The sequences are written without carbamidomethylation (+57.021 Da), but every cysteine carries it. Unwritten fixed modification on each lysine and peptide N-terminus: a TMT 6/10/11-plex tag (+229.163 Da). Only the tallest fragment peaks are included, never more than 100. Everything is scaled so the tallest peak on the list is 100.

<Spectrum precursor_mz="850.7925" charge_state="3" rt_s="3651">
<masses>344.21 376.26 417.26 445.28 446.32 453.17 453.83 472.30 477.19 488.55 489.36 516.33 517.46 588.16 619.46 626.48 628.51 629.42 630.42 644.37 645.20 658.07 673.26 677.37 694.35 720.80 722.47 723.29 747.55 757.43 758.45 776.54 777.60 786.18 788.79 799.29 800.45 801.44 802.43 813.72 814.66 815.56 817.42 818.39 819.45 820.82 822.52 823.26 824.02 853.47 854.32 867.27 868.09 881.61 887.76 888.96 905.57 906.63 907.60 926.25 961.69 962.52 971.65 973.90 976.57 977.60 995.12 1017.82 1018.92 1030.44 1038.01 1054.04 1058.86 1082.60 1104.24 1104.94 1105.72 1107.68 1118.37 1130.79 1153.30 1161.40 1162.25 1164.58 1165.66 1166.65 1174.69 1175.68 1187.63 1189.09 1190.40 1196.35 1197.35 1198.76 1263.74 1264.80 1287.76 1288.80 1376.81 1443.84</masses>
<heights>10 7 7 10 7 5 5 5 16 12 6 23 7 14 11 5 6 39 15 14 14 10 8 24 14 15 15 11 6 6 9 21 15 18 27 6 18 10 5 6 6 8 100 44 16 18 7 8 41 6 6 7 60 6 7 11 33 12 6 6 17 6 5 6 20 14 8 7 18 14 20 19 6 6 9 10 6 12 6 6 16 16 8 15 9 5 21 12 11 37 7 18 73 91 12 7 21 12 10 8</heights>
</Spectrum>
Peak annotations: 817.42 -> y7, 818.39 -> y7 M+1, 629.42 -> b4, 1189.09 -> b18^2+, 905.57 -> b6, 516.33 -> b3, 1174.69 -> y8, 1287.76 -> y9, 776.54 -> b5, 976.57 -> b7, 961.69 -> y15^2+, 1153.30 -> b17^2+, 477.19 -> y4, 722.47 -> y11^2+, 630.42 -> b4 M+1, 1164.58 -> b9, 977.60 -> b7 M+1, 644.37 -> y9^2+, 1288.80 -> y9 M+1, 1263.74 -> b10, 1107.68 -> b8, 1175.68 -> y8 M+1, 906.63 -> b6 M+1, 445.28 -> b2, 1376.81 -> b11, 344.21 -> b1, 1104.24 -> y18^2+, 1165.66 -> b9 M+1, 758.45 -> b5-H2O, 1443.84 -> y11, 1264.80 -> b10 M+1, 517.46 -> b3 M+1, 417.26 -> a2
Plausible peptides: {"NTALFEAMGVLKPNECAAR": 0.99}
PTMs: only the fixed ones
Elemental formula: C105[13C]8H186N28[15N]2O32S2
Calculated monoisotopic mass: 2549.3500 Da
Precursor error: +2.2 ppm
Cleavages seen: 15 of 18
Protein match: GS catalytic domain-containing protein (PECAL_1P07940, A0A8J2S3P4)
Residues: 569-587
Organism: Pelagomonas calceolata
Measured neutral mass: 2549.356 Da

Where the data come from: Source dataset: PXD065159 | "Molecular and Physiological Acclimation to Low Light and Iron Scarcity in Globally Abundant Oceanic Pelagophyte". The sample was prepared from Pelagomonas calceolata. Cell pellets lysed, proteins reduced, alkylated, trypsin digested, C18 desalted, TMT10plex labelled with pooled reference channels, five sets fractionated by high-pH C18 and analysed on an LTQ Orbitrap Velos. Experimental condition: strain: CCMP1756; material: cells; medium: Aquil synthetic seawater; mixed conditions: iron replete, deplete and resupply at high and low light, day and night, plus pooled reference; fraction: 9. Digestion: trypsin. Fragmentation by CID; spectra measured on LTQ Orbitrap Velos. Expect fragment mass errors of up to 0.5 m/z.